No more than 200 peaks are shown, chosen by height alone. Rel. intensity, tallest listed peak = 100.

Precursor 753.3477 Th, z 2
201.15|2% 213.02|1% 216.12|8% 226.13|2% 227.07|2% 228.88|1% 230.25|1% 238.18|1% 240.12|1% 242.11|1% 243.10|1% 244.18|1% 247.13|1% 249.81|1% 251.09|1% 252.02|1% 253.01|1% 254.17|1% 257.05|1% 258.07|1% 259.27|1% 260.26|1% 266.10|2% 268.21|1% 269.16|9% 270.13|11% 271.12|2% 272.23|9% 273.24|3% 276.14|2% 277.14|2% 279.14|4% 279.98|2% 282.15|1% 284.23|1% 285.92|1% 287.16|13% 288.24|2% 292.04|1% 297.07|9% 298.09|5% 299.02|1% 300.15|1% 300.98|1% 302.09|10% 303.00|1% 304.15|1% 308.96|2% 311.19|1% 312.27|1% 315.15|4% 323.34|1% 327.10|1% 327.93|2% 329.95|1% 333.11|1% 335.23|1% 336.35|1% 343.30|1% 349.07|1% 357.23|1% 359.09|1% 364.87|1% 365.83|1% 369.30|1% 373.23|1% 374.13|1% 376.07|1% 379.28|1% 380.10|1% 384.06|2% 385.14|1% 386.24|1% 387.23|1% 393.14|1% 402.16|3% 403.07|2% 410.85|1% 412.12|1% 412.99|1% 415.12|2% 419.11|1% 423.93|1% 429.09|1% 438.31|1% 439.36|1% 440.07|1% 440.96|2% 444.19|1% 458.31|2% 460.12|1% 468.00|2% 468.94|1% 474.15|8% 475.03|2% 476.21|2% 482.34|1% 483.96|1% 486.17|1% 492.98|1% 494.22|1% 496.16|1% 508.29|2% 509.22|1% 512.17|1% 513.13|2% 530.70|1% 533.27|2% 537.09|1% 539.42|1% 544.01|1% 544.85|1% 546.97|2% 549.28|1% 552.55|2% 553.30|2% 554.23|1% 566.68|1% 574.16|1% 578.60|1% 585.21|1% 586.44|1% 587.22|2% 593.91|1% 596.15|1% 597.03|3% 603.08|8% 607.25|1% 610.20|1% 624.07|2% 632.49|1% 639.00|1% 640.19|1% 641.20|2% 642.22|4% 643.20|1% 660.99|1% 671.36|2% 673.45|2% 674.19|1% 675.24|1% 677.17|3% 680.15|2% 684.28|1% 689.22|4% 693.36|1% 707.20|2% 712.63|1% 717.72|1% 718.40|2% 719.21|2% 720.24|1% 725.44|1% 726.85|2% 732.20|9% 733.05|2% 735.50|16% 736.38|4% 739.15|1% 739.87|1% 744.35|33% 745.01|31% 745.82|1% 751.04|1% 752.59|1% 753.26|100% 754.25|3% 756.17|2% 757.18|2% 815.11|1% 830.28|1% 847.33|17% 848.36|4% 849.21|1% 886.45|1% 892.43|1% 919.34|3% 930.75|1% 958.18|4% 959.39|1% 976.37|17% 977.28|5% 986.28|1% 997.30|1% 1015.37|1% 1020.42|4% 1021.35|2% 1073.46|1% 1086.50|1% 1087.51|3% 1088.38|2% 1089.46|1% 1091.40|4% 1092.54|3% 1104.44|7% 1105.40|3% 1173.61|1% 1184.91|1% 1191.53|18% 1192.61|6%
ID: QWSKEDEEAVER
Probability correct: 99%
PTMs: none | Precursor mass error: +1.0 ppm | Explained intensity: 29% | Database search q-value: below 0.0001 | Source protein: Probable siderophore transport system ATP-binding protein YusV (yusV, O32188) | Position in protein: 113-124 | Taxon: Bacillus subtilis | Precursor neutral mass: 1504.681 Da | Order not fixed by the main ion series: A9-V10, E11-R12
Fragment assignments:
744.35 prec-H2O²⁺
1191.53 y10
847.33 y7
976.37 y8
287.16 a2
732.20 y6
297.07 b2-H2O
474.15 y4
1104.44 y9
1192.61 y10+i
977.28 y8+i
642.22 b5-NH3
689.22 y11²⁺
315.15 b2
848.36 y7+i
1105.40 y9+i
402.16 b3
475.03 y4+i
733.05 y6+i
384.06 b3-H2O
641.20 b5-H2O
512.17 b4-H2O
304.15 y2
643.20 b5-NH3+i
1015.37 b8-NH3

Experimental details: The sample material stems from Bacillus subtilis subsp. subtilis NCIB 3610 = ATCC 6051 = DSM 10. Sample details: strain: NCIB 3610; material: pellicle biofilm cells; time: 28 h. Proteolysis was carried out with trypsin. The spectra were recorded with HCD fragmentation. The fragment scans are low resolution (about ±0.5 m/z).